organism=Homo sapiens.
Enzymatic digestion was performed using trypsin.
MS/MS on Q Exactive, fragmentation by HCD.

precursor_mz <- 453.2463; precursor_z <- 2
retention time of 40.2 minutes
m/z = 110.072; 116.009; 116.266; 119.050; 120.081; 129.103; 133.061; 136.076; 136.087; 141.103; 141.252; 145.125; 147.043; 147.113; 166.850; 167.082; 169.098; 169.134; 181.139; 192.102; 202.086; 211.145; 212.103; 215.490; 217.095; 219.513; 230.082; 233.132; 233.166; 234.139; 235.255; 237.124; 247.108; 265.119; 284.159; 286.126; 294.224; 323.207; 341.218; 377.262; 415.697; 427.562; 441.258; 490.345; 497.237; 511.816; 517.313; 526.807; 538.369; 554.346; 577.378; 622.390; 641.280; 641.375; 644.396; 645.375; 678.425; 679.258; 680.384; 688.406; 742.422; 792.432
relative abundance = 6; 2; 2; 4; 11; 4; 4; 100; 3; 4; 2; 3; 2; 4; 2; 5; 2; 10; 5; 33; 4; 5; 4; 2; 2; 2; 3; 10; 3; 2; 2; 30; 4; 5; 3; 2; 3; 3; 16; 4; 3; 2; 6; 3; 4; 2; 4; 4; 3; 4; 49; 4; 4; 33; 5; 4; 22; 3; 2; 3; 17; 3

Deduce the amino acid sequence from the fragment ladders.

The precursor at m/z 453.2463, charge 2+, has a neutral mass of 904.478 Da.

Beginning at water plus a proton (19.018), read the y ions from the C-terminus:
y1 181.139: +162.121 = R(+6.02)
y2 294.224: +113.085 = L/I
y3 441.258: +147.034 = M(+15.99)
y4 554.346: +113.088 = L/I
y5 641.375: +87.029 = S
y6 742.422: +101.047 = T
Last y -> MH+ (whole peptide): 163.06 = Y

We match the spectrum to YTSLM[Oxidation]LR[Label:13C(6)], calculated mass 904.478 Da. The ladders do not distinguish L from I.

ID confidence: 0.99
Peak assignments:
181.139,y1
294.224,y2
441.258,y3
554.346,y4
641.375,y5
742.422,y6
265.119,b2
377.262,y3-CH4SO
490.345,y4-CH4SO
577.378,y5-CH4SO
678.425,y6-CH4SO
247.108,b2-H2O
237.124,a2
136.076,imm(Y)